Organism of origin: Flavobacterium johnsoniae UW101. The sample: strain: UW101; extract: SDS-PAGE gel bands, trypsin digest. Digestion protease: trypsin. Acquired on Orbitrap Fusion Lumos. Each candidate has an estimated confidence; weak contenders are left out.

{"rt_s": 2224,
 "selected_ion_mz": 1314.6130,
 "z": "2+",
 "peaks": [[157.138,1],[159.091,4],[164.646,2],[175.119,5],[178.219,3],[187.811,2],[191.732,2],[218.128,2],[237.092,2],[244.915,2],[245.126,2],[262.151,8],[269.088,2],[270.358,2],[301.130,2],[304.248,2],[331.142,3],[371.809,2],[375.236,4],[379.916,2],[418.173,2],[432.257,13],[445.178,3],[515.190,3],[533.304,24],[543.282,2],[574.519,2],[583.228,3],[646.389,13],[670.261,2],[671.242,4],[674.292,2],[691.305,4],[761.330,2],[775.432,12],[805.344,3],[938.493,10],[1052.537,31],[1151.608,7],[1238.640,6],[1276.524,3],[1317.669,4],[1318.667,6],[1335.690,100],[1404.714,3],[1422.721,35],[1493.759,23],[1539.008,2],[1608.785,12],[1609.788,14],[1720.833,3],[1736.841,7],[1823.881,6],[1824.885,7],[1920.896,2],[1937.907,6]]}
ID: VSSSSGWNSQDASPSVNYEITGLSR, 99%
Monoisotopic mass: 2627.2100 Da
Precursor error: +0.6 ppm
Share of listed intensity explained: 87%
Residues the ladder does not order: V1-W7
Annotation:
m/z 1335.690: y12
m/z 1422.721: y13
m/z 1052.537: y9
m/z 533.304: y5
m/z 1493.759: y14
m/z 1609.788: y15 isotope
m/z 646.389: y6
m/z 432.257: y4
m/z 775.432: y7
m/z 1608.785: y15
m/z 938.493: y8
m/z 262.151: y2
m/z 1824.885: y17 isotope
m/z 1151.608: y10
m/z 1736.841: y16
m/z 1937.907: y18
m/z 1823.881: y17
m/z 1238.640: y11
m/z 1318.667: y12-NH3
m/z 175.119: y1
m/z 159.091: imm(W)
m/z 1317.669: y12-H2O
m/z 375.236: y3
m/z 691.305: b7
m/z 1404.714: y13-H2O
m/z 805.344: b8
m/z 331.142: int. SGW
m/z 1920.896: y18-NH3
m/z 301.130: int. WN
m/z 245.126: y2-NH3
m/z 418.173: int. SSGW